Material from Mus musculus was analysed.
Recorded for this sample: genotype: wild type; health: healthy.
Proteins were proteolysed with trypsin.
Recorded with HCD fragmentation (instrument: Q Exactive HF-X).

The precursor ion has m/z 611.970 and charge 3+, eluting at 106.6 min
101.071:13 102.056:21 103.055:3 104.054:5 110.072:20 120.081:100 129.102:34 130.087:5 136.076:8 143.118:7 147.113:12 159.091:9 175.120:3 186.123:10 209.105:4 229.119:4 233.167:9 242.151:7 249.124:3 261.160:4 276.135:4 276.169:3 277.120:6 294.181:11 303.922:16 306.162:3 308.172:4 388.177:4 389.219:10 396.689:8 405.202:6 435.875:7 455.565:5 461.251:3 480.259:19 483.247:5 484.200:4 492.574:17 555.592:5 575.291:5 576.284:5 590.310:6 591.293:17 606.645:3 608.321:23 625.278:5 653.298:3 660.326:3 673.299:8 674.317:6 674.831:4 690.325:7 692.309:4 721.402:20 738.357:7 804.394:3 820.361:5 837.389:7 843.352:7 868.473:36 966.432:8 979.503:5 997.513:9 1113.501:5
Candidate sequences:
  GKFQDNFEFIQWFK	0.99
PTMs: none
Molecular formula: C90H120N20O22
Calculated monoisotopic mass: 1832.8886 Da
Intensity explained: 70%
Bond coverage: 11 of 13
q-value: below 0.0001
Taxon: Mus musculus
Neutral mass: 1832.888 Da
Marked peaks:
120.081: F immonium
868.473: y6
129.102: y1-18
608.321: y4
102.056: E immonium
721.402: y5
480.259: y3
591.293: y4-17
101.071: Q immonium
147.113: y1
294.181: y2
389.219: FIQ internal
186.123: b2
997.513: y7
159.091: W immonium
233.167: FI-28 internal
673.299: b6-17
966.432: b8
690.325: b6
837.389: b7
242.151: IQ internal
590.310: y4-18
277.120: FE internal
576.284: b5
130.087: y1-17
979.503: y7-18
820.361: b7-17
1113.501: b9
276.135: FQ internal
261.160: FI internal
276.169: y2-18
461.251: b4
249.124: FE-28 internal